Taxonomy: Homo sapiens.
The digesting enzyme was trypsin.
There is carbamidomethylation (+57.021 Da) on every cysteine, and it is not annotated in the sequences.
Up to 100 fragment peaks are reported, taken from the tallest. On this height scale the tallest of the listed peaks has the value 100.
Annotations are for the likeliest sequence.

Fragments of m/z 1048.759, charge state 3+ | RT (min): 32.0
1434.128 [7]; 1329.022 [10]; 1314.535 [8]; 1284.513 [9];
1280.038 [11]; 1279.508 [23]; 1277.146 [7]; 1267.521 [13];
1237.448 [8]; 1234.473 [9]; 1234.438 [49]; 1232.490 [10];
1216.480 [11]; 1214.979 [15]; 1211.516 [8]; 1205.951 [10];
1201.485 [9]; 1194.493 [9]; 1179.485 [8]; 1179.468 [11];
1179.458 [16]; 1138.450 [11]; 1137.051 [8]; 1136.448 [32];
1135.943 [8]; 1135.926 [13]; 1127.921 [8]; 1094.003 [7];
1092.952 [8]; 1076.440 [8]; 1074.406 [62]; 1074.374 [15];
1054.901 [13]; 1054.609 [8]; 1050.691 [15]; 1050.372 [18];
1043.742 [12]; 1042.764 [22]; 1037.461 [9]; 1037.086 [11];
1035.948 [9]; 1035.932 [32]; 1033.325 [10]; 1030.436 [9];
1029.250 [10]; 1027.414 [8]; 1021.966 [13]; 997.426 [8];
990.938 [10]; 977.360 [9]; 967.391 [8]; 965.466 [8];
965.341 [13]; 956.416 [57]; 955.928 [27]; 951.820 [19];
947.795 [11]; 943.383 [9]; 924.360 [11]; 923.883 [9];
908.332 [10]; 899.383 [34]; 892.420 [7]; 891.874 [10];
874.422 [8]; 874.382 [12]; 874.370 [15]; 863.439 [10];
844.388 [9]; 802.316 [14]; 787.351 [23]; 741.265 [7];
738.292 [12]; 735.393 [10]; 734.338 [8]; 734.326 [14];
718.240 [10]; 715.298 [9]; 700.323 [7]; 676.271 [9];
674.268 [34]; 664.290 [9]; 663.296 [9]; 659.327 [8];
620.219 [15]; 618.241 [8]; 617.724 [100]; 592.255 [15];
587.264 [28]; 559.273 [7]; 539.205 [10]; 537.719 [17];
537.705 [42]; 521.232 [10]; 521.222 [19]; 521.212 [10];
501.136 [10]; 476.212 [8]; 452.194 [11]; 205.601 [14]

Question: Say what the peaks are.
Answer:
521.212 y4
592.255 y5 +A
663.296 y6 +A
734.326 y7 +A
977.360 y8 +Y(ph)
1074.406 y9 +P
537.705 y9(2+)
1234.438 y10 +C
617.724 y10(2+)
674.268 y11(2+) +L
738.292 y12(2+) +Q
802.316 y13(2+) +Q
923.883 y15(2+) +NE
967.391 y16(2+) +S
1135.943 y19(2+) +SSY
1179.458 y20(2+) +S
1214.979 y21(2+) +A
1279.508 y22(2+) +E
1329.022 y23(2+) +V
587.264 b6
787.351 b8 +EA
874.382 b9 +S
1211.516 b12 +SSY
1205.951 y21-H2O(2+)
943.383 b10-H2O
1030.436 b11-H2O
559.273 a6
1042.764 prec-H2O(3+)

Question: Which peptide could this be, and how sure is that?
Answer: SGLDDVEASSSYSNEQQLCPY(ph)AAAGECR
Reliability: very strong

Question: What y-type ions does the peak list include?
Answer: y4, y5, y6, y7, y8, y9, y10, y11, y12, y13, y15, y16, y19, y20, y21, y22 and y23.

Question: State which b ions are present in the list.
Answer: b6, b8, b9 and b12.